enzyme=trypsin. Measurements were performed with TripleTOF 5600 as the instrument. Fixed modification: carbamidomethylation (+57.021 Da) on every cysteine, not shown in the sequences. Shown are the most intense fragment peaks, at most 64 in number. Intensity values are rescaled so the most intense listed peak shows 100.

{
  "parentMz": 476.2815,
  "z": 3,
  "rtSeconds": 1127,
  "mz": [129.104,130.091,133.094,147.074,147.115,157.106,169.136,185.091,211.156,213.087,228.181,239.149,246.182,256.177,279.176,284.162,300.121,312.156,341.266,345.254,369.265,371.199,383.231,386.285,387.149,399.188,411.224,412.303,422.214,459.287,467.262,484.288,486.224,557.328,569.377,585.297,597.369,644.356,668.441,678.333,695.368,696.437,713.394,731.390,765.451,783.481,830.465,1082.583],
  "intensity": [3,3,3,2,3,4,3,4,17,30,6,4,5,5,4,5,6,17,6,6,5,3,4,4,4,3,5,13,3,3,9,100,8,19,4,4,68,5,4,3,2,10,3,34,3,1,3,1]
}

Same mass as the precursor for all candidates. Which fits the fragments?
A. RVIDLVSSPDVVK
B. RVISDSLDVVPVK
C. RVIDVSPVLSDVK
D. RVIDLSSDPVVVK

A
Matched b and y ions by option: 14 for A, 4 for B, 5 for C and 9 for D.

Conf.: high
Explained peaks: 129.104 is y(1)-H2O, 147.115 is y(1), 185.091 is internal-SP, 213.087 is internal-PD, 228.181 is a(2), 239.149 is b(2)-NH3, 246.182 is y(2), 256.177 is b(2), 300.121 is internal-SPD, 312.156 is internal-PDV, 341.266 is a(3), 345.254 is y(3), 369.265 is b(3), 383.231 is b(7)-H2O++, 387.149 is internal-SSPD, 399.188 is internal-SPDV, 411.224 is internal-PDVV, 467.262 is b(4)-NH3, 484.288 is b(4), 557.328 is y(5), 569.377 is a(5), 597.369 is b(5), 644.356 is y(6), 668.441 is a(6), 696.437 is b(6), 713.394 is y(7)-H2O, 731.390 is y(7), 765.451 is b(7)-H2O, 783.481 is b(7), 830.465 is y(8), 1082.583 is b(10)